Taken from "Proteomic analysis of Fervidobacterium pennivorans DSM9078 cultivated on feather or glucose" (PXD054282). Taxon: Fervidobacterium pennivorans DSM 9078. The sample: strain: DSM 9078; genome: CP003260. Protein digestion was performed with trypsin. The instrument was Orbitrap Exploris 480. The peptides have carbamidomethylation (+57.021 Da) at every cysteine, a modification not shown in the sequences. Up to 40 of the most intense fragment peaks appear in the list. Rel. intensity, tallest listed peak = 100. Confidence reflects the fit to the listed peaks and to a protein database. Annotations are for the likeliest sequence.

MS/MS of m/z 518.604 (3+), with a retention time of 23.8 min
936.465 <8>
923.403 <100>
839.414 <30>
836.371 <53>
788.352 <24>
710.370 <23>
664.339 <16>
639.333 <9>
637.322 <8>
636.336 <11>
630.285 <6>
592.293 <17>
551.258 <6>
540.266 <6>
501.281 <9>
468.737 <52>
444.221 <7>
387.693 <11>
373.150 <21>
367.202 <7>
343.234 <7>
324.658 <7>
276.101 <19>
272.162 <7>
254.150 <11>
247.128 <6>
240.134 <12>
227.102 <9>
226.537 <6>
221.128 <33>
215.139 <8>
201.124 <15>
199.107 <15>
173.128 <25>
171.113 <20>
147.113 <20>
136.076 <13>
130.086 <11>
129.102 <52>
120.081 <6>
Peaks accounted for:
| m/z | ion |
|---|---|
| 129.102 | y1-H2O+ |
| 130.086 | y1-NH3+ |
| 147.113 | y1+ |
| 215.139 | a2+ |
| 343.234 | a3+ |
| 592.293 | y10++ |
Ranking: {"IEKPMKDHEDALK": "toss-up, 60%", "other": "toss-up, 40%"}
Neutral mass: 1552.790 Da